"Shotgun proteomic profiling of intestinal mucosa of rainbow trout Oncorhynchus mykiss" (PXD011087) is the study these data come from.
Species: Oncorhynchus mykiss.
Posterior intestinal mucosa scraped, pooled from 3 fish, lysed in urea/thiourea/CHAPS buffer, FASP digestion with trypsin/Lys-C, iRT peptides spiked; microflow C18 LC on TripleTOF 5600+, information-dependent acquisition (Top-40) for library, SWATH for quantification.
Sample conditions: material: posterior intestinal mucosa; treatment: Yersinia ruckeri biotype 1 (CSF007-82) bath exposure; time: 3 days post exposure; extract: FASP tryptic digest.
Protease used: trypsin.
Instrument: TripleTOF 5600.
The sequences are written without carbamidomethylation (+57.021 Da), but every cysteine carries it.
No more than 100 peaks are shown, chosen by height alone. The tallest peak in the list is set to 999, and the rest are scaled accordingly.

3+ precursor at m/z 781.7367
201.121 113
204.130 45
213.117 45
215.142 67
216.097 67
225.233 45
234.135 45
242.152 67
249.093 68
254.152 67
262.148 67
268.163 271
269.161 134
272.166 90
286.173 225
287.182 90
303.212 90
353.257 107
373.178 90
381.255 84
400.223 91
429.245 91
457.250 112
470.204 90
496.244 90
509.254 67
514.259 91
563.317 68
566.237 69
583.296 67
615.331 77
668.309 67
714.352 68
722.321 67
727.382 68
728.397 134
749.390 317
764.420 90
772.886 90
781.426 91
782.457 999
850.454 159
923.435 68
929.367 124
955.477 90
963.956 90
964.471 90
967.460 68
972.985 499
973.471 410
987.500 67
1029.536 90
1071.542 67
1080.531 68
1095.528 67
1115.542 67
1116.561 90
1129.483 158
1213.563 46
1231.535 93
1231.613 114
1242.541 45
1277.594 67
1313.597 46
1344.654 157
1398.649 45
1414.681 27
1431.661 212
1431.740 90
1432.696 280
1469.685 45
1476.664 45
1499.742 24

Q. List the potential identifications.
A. LATLGGSQALSLDEHTGNFQVGK
How sure: 99%
Also possible: none close

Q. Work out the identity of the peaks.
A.
b3-H2O 268.16
b3 286.17
b4-H2O 381.26
b8 728.40
y7 749.39
y14(2+) 772.89
y8 850.45
y19-H2O(2+) 963.96
y19-NH3(2+) 964.47
y19(2+) 972.99
y9 987.50
y20(2+) 1029.54
y21-NH3(2+) 1071.54
y22(2+) 1115.54
y10 1116.56
y11-H2O 1213.56
y12 1344.65
y13-NH3 1414.68
y13 1431.66

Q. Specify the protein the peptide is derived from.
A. Guanine deaminase (A0A8K9UXD5), residues 394 to 416 (other genes whose proteins hold it: 4).

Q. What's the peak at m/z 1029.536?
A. At m/z 1029.536: y20(2+), corresponding to the last 20 residues (LGGSQALSLDEHTGNFQVGK), charge 2+.

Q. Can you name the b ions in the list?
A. b3 and b8.

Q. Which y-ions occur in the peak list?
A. y7, y8, y9, y10, y12, y13, y14, y19, y20 and y22.